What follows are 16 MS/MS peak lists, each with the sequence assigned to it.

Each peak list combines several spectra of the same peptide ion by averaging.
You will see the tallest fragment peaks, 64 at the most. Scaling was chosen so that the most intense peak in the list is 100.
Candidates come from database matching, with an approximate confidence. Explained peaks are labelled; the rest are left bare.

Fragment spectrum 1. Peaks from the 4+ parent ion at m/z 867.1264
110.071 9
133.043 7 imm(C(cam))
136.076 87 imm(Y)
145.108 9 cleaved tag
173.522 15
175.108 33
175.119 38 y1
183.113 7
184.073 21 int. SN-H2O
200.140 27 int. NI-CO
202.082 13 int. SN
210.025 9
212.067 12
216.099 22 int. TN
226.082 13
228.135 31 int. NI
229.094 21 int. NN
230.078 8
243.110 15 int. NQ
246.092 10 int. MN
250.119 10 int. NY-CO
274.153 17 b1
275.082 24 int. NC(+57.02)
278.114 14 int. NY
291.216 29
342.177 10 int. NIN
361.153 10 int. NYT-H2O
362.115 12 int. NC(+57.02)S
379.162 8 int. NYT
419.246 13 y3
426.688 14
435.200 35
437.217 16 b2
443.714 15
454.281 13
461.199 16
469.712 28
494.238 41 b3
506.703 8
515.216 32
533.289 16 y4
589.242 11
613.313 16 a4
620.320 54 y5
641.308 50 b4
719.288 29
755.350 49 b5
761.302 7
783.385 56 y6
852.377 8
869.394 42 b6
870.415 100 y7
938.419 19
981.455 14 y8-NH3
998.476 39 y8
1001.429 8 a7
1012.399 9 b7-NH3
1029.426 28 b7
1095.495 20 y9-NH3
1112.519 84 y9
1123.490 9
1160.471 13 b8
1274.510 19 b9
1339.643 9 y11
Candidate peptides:
- (+144.10)-EYGFNNC(+57.02)MNYTNINC(+57.02)SNINQSYSNMIR (prob. 99%)

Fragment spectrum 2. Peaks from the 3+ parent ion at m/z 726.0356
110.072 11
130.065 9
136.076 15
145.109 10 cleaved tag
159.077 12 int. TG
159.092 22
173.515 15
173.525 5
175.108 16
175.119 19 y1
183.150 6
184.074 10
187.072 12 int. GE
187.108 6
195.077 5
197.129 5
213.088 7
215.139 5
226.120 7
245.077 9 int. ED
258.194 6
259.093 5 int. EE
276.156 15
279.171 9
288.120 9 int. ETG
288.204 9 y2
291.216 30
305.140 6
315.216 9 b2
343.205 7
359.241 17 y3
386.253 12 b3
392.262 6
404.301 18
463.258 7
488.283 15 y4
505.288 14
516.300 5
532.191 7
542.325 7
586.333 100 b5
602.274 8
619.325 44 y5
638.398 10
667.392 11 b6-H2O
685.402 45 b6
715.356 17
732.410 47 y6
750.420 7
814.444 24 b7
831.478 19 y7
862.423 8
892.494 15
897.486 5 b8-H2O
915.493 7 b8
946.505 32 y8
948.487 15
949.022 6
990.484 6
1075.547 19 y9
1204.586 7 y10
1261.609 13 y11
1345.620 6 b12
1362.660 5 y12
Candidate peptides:
- (+144.10)-AVAEAVETGEEDVIMEALR (prob. 99%)

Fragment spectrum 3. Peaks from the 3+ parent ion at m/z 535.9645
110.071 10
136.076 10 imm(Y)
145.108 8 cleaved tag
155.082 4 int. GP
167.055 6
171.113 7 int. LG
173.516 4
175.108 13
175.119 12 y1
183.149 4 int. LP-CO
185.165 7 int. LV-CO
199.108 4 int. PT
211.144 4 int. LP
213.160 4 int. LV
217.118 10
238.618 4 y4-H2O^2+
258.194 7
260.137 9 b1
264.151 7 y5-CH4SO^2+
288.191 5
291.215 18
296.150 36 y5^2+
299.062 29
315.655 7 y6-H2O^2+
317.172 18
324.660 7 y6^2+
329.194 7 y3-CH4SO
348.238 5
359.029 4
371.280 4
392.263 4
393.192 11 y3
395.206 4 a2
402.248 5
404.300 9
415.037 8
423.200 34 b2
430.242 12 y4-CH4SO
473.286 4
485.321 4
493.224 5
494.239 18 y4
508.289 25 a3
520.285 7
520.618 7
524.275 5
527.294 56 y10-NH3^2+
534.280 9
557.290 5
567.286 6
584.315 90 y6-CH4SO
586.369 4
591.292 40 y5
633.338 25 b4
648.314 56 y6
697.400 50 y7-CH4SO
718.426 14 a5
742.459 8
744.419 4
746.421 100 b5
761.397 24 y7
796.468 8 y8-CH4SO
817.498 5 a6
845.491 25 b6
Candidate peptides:
- (+144.10)-DYLPLVLGPTAM(+15.99)R (prob. 99%)

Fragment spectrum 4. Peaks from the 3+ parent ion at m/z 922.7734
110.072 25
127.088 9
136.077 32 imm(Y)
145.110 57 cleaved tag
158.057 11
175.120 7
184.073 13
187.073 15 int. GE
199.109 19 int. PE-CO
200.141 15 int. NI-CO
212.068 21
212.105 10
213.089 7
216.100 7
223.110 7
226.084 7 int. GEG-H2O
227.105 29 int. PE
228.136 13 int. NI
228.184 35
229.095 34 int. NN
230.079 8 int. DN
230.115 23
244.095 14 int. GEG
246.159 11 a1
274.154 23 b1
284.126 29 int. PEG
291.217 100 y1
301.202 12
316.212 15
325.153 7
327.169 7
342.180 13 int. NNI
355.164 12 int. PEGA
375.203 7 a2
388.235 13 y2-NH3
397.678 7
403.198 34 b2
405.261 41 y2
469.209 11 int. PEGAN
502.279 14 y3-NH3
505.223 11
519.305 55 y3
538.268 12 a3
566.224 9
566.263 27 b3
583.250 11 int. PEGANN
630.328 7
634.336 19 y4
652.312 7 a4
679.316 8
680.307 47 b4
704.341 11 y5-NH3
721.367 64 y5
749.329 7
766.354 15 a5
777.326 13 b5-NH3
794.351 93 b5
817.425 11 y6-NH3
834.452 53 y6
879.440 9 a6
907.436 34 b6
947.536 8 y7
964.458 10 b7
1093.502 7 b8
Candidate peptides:
- (+144.10)-EEYNNIGEGSPEGANNIISDNNK(+144.10) (prob. 99%)

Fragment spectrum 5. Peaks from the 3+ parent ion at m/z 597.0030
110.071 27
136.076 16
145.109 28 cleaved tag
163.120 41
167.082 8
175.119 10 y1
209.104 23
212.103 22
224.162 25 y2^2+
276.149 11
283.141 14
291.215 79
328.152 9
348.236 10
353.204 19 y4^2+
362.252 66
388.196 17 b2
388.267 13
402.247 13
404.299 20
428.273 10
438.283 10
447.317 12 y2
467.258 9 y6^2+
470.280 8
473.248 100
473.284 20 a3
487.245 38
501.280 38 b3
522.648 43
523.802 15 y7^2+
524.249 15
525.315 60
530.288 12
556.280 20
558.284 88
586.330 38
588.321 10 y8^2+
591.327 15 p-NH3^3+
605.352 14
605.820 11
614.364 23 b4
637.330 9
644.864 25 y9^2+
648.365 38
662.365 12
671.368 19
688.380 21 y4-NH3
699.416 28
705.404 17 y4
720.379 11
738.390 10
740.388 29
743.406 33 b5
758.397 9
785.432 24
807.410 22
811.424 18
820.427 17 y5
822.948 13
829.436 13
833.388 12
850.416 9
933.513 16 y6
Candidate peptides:
- (+144.10)-ENILEILDEEK(+144.10)R (prob. 99%)

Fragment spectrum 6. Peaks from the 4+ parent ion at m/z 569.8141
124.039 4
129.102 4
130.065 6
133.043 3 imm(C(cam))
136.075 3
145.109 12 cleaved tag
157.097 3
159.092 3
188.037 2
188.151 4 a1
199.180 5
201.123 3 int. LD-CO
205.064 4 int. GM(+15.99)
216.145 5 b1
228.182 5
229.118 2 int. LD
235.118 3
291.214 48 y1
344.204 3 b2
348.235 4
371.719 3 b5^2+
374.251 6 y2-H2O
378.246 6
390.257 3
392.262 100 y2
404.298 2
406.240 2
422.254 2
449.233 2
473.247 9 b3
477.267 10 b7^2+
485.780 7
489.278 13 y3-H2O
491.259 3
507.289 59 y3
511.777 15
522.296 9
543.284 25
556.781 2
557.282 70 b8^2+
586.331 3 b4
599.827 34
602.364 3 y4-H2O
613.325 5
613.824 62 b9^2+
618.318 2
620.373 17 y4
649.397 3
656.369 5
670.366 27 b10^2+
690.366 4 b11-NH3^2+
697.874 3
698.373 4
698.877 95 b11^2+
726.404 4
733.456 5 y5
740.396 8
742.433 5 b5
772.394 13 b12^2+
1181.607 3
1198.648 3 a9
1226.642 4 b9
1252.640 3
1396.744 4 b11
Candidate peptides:
- (+144.10)-AQELRPNC(+57.02)LLGM(+15.99)LLDTK(+144.10) (prob. 99%)

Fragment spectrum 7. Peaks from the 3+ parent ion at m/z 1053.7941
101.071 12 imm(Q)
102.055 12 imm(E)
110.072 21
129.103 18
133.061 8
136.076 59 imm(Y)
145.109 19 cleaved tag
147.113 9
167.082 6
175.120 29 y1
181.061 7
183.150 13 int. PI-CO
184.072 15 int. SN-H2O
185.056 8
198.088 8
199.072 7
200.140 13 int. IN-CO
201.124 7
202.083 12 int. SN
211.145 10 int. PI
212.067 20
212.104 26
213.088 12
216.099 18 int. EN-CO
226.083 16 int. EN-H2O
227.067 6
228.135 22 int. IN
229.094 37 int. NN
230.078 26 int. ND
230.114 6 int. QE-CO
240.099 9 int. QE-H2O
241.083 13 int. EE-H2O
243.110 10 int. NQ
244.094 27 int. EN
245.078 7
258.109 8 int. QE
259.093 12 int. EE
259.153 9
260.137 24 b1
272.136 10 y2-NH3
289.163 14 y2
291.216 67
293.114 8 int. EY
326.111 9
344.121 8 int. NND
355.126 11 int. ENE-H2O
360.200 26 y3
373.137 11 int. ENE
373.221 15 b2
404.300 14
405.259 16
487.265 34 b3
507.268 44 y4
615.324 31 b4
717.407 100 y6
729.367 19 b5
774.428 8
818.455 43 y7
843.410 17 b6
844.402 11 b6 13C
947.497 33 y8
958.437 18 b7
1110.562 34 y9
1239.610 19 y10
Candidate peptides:
- (+144.10)-DINQNNDSNNM(+15.99)QENEEYETPIFANR (prob. 99%)

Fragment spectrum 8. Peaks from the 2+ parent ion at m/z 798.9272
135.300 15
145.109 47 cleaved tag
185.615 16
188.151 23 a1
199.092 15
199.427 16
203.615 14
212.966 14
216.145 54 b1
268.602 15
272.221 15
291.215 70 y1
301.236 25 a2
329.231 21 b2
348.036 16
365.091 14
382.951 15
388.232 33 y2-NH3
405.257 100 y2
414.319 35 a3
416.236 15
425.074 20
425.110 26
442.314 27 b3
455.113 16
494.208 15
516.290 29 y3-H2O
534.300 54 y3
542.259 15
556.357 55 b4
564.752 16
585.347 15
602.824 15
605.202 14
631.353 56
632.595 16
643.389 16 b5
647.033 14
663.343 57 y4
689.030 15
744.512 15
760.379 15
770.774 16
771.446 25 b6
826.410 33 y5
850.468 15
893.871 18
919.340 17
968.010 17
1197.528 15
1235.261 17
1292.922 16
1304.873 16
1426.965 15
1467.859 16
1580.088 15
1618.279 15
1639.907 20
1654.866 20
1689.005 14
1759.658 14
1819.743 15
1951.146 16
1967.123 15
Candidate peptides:
- (+144.10)-ALINSQYEENK(+144.10) (prob. 99%)

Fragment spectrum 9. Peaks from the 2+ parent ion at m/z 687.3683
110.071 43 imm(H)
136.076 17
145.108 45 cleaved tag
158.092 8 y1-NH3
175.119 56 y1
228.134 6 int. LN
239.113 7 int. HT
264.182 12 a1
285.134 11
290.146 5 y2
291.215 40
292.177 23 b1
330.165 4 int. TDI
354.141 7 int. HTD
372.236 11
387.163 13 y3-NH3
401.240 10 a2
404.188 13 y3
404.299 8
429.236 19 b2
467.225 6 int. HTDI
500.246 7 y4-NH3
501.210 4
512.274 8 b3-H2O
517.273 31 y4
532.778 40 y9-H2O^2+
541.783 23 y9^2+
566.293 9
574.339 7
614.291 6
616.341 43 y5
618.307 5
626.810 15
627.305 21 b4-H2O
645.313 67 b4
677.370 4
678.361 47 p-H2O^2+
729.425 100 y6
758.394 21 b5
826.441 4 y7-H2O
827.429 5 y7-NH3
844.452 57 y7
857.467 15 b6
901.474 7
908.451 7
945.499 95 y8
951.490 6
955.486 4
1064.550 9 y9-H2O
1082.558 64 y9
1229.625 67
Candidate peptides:
- (+144.10)-FHTDIVLNDR (prob. 99%)

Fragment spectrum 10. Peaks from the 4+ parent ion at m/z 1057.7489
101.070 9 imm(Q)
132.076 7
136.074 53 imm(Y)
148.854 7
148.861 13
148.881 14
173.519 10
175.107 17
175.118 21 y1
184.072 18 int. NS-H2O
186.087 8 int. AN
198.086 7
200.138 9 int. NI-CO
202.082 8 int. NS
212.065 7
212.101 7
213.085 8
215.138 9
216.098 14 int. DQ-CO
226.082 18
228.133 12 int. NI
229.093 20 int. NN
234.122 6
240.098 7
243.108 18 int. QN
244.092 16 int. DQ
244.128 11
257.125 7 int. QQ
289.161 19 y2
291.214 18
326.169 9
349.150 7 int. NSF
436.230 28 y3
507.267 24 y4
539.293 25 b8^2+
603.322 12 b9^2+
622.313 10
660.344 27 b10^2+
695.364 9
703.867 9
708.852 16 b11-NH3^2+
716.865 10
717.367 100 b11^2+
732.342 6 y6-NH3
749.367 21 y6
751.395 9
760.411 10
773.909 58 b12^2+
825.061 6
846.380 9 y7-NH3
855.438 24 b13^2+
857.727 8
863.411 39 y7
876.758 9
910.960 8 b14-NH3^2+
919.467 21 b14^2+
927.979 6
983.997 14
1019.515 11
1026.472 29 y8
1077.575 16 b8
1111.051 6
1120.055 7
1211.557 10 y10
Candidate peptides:
- (+144.10)-GLQRYSLDQNNIYQQANSFNQFNENAYNQNAFNR (prob. 90%)

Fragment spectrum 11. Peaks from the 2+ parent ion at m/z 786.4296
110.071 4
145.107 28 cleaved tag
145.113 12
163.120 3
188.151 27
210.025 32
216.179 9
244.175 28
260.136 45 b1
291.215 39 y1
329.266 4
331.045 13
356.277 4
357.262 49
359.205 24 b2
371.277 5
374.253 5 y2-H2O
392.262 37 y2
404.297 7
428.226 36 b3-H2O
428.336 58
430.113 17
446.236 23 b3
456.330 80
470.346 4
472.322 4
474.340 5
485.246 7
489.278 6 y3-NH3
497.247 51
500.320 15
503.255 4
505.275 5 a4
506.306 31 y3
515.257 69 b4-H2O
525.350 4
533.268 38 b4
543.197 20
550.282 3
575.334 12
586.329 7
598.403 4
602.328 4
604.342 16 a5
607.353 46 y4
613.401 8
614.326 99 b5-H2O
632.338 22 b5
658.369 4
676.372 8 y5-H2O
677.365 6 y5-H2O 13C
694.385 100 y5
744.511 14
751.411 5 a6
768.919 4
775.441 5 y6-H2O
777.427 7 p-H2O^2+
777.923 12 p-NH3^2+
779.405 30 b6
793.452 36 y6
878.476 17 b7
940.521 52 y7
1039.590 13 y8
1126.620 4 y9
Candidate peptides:
- (+144.10)-DVSSVFVSTNTK(+144.10) (prob. 99%)

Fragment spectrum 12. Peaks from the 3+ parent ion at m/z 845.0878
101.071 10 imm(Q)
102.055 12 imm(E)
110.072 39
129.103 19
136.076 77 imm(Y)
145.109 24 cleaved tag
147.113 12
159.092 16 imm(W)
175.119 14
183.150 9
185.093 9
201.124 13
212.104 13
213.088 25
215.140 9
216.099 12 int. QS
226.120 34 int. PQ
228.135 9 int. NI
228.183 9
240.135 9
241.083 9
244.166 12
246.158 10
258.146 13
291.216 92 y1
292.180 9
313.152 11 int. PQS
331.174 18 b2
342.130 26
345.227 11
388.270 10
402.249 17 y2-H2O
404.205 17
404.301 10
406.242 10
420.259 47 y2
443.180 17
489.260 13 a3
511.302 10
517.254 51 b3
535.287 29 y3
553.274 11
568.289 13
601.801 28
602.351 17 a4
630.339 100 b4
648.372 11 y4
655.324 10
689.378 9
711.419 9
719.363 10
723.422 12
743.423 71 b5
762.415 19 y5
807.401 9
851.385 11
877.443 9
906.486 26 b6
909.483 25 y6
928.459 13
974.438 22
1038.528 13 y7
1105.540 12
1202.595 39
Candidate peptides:
- (+144.10)-GEWLLYPQSNYEFNIDEK(+144.10) (prob. 99%)

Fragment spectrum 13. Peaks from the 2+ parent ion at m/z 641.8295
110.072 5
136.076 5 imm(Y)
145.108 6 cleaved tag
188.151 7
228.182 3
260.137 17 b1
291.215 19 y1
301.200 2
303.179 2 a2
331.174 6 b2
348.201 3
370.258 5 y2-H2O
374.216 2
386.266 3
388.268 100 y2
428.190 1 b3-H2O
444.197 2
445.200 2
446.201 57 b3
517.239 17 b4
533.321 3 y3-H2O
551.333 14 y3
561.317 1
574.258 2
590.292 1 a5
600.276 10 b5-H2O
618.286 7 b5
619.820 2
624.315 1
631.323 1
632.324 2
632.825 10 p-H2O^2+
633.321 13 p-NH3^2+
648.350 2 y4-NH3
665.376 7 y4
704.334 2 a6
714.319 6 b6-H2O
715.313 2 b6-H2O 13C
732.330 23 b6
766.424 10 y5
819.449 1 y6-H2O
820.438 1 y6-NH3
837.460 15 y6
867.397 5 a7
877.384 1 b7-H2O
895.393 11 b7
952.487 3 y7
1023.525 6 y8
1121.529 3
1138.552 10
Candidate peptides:
- (+144.10)-DADATNYPK(+144.10) (prob. 99%)

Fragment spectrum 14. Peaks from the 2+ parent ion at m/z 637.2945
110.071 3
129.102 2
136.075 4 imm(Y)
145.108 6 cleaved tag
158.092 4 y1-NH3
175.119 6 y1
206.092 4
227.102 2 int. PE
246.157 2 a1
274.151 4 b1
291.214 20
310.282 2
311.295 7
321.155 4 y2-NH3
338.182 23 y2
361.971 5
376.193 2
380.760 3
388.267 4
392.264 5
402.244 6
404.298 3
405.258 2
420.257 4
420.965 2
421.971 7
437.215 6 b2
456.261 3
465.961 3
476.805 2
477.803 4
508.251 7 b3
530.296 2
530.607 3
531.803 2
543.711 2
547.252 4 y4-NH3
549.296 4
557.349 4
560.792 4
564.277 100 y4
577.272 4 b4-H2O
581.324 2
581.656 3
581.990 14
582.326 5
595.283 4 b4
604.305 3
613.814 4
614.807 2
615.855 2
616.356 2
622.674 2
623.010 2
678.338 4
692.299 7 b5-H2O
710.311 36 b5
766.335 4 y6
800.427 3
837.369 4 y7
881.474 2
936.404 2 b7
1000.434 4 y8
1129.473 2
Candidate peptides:
- (+144.10)-EYASDPEYR (prob. 99%)

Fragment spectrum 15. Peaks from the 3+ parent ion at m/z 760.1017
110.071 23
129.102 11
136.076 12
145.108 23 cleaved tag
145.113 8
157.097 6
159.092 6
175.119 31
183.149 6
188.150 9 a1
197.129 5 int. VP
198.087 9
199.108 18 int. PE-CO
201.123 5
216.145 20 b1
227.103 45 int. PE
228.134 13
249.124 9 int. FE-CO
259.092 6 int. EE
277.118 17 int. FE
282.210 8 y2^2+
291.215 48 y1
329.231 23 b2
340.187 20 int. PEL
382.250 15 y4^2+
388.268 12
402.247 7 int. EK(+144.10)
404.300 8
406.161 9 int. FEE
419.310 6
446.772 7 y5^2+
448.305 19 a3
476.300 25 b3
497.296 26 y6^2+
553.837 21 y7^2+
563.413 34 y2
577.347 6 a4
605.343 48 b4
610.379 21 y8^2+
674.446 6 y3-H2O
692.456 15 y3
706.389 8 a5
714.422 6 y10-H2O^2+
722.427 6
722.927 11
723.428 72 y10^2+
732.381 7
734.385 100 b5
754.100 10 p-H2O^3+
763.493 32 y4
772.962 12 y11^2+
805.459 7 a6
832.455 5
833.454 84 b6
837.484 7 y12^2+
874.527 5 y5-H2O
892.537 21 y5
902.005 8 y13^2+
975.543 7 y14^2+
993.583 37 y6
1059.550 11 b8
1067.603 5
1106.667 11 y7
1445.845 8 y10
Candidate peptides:
- (+144.10)-ALFEEVPELLTEAEK(+144.10)K(+144.10) (prob. 99%)

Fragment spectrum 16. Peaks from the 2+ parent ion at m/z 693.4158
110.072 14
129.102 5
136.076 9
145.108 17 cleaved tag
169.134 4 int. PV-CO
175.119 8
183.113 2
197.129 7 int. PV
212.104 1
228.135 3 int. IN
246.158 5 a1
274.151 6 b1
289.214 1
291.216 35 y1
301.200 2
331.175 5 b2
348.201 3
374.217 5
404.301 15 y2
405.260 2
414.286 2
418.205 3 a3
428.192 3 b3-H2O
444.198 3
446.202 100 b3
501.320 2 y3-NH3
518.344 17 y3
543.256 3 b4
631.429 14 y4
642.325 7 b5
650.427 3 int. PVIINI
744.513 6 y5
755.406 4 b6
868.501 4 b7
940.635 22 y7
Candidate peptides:
- (+144.10)-EGDPVIINIK(+144.10) (prob. 99%)

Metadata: Sample species: Plasmodium falciparum. Fragmentation type: HCD.